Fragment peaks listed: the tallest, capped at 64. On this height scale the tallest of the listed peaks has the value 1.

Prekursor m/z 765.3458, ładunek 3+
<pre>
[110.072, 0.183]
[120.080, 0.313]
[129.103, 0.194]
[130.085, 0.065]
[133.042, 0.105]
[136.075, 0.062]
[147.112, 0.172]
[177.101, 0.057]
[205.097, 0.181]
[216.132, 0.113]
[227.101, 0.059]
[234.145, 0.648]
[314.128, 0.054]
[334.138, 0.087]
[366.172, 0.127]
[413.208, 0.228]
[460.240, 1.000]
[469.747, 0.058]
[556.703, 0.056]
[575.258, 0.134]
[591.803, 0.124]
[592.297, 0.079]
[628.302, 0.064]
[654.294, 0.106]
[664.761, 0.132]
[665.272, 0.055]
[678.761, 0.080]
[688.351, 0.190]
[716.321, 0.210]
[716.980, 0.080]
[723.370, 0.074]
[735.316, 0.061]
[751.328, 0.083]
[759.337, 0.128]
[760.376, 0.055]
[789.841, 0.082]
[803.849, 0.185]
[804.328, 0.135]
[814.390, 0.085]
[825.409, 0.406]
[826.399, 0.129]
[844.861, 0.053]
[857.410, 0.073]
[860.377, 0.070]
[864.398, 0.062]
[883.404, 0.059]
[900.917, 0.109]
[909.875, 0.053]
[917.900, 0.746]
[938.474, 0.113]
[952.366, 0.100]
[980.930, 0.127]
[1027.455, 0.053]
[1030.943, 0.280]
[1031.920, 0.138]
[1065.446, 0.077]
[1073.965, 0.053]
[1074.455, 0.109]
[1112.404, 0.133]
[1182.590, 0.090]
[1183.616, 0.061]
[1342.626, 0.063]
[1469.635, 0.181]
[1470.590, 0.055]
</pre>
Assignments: y1 (147.112), y2 (234.145), y4 (460.240), y5 (575.258), y6 (688.351), y7 (825.409), y7²⁺ (413.208), y8 (938.474), y8²⁺ (469.747), y10 (1182.590), y10²⁺ (591.803), y11 (1342.626), y14²⁺ (857.410), y15²⁺ (900.917), y16²⁺ (980.930), y16³⁺ (654.294), y18²⁺ (1073.965), y18³⁺ (716.321), b2 (205.097), b3 (334.138), b8 (952.366), b9 (1112.404), b9²⁺ (556.703), b11²⁺ (678.761), b12 (1469.635), b12²⁺ (735.316), b13²⁺ (803.849), b14²⁺ (860.377), b15²⁺ (917.900), b17²⁺ (1030.943), b18²⁺ (1074.455), y1-H2O (129.103), y1-NH3 (130.085), y2-H2O (216.132), b18-H2O²⁺ (1065.446), a2 (177.101), prec-H2O³⁺ (759.337), internal PE (227.101), internal HID (366.172), imm H (110.072), imm F (120.080), imm C(cam) (133.042)
Match: FGEC[Carbamidomethyl]SNKEC[Carbamidomethyl]PFLHIDPESK
Posterior probability: 0.99
Lower-ranked matches: n/a
Molecular formula: C99H148N26O33S2; Mass error: +0.5 ppm; Cleavages seen: 14 of 18; Measured neutral mass: 2293.016 Da

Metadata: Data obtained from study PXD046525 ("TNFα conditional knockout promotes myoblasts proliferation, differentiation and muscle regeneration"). The sample comes from Mus musculus. Sample details: material: primary myoblasts; genotype: floxed control (Tnf flox); time: 2 days differentiation; extract: nuclear protein fraction. The proteins underwent trypsin digestion. Fragment spectra were generated by HCD and measured on Orbitrap Exploris 480.